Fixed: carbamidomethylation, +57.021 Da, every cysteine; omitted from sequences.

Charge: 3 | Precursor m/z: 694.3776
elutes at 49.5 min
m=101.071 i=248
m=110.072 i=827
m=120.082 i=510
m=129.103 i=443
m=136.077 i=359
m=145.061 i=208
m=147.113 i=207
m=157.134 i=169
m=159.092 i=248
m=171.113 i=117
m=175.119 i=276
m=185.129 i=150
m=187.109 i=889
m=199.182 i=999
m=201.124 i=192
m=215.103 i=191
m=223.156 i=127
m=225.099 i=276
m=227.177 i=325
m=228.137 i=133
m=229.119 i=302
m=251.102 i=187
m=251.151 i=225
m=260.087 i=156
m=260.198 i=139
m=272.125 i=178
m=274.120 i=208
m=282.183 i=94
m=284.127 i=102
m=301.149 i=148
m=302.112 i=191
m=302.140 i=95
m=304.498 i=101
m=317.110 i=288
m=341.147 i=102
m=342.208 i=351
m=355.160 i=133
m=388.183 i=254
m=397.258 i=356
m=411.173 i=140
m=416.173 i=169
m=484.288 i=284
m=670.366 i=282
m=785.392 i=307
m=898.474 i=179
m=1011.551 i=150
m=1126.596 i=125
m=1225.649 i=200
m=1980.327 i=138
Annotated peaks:
110.072 → imm H
129.103 → y1-H2O
147.113 → y1
159.092 → imm W
199.182 → a2
227.177 → b2
260.087 → int(SGD)
260.198 → y2
272.125 → int(DGV)
317.110 → int(SGDG)
342.208 → b3
397.258 → y3
484.288 → y4
670.366 → y5
785.392 → y6
898.474 → y7
1011.551 → y8
1126.596 → y9
1225.649 → y10
Candidate peptides: {"LLDVSGDGVVDLLDWSHLK": 0.99}
Modified residues: none; Chemical formula: C94H149N23O30; Error: +12.9 ppm; Bonds covered: 12 of 18; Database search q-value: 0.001

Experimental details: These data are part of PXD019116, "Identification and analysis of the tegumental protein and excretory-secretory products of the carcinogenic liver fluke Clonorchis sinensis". Organisms in this study: Rattus norvegicus and Clonorchis sinensis. Sample details: time: adult stage. The digesting enzyme was trypsin. Measured on LTQ Orbitrap Elite.